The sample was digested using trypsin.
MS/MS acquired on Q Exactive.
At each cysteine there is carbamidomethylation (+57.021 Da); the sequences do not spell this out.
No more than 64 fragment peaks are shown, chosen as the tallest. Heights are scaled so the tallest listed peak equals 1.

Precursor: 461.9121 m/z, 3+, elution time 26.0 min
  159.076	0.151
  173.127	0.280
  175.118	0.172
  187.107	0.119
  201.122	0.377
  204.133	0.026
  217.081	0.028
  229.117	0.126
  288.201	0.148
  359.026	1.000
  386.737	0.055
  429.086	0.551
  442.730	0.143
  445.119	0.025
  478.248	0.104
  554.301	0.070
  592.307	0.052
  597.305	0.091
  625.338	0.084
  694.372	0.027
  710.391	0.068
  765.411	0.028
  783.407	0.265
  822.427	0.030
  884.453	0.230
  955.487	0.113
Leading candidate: VTDLATGATHEIR
Est. probability: 98%
Molecular formula: C58H98N18O21
Calculated monoisotopic mass: 1382.7154 Da
Error: -0.7 ppm
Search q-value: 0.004
Peptide ends: one end was not made by the enzyme
Residues whose order the peaks leave open: V1-T2, D3-L4, G7-T9, H10-E11
Ions assigned:
175.118 → y1
288.201 → y2
554.301 → y4
783.407 → y7
884.453 → y8
442.730 → y8^2
955.487 → y9
478.248 → y9^2
592.307 → y11^2
201.122 → b2
173.127 → a2
159.076 → internal TG
217.081 → internal TD
229.117 → internal DL